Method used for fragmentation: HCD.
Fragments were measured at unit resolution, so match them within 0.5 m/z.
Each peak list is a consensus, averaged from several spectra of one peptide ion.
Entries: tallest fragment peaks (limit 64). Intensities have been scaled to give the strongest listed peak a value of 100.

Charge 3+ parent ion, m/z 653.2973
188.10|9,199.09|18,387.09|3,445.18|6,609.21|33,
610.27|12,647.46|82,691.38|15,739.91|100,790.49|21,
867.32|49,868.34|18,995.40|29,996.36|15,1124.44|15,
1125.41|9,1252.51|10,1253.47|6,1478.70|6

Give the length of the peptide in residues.
The peptide has 16 residues.

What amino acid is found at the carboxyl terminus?
R (arginine).

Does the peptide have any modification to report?
No, none to report.

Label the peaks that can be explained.
a2 (188.10) | b2-NH3 (199.09) | y5 (609.21) | y5 isotope (610.27) | prec-H2O^3+ (647.46) | y11^2+ (691.38) | y12^2+ (739.91) | y13^2+ (790.49) | y7 (867.32) | y7 isotope (868.34) | y8 (995.40) | y8 isotope (996.36) | y9 (1124.44) | y9 isotope (1125.41) | y10 (1252.51) | y10 isotope (1253.47) | y12 (1478.70)

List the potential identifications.
QSYTPEQEKEEYEAAR, probability 99%